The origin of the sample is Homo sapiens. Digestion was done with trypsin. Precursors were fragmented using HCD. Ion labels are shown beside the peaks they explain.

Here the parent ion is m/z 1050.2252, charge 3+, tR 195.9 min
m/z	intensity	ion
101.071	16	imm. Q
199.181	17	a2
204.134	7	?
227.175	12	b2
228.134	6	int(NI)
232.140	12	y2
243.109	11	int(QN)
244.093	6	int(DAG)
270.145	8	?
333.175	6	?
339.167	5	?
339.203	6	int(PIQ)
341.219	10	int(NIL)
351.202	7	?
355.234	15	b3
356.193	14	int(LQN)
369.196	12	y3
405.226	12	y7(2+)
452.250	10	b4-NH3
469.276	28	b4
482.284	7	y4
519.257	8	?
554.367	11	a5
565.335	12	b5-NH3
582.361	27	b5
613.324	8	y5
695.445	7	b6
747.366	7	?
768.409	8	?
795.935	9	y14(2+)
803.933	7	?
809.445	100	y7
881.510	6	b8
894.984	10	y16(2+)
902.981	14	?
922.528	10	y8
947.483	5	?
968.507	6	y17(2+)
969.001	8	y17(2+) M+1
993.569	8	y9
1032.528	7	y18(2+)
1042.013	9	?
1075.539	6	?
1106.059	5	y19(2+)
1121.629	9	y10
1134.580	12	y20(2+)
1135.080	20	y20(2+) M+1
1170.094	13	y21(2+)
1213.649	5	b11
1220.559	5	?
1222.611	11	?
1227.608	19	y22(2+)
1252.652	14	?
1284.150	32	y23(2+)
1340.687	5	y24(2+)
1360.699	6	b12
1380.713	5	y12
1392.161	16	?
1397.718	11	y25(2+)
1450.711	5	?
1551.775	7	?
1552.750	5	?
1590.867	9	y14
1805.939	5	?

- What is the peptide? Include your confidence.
  LLQNILDAGFQM(ox)PTPIQMQAIPVMLHGR
Conf.: secure, 99%

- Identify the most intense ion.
  The ion at m/z 809.445 is y7, corresponding to the last 7 residues (PVMLHGR), charge 1+.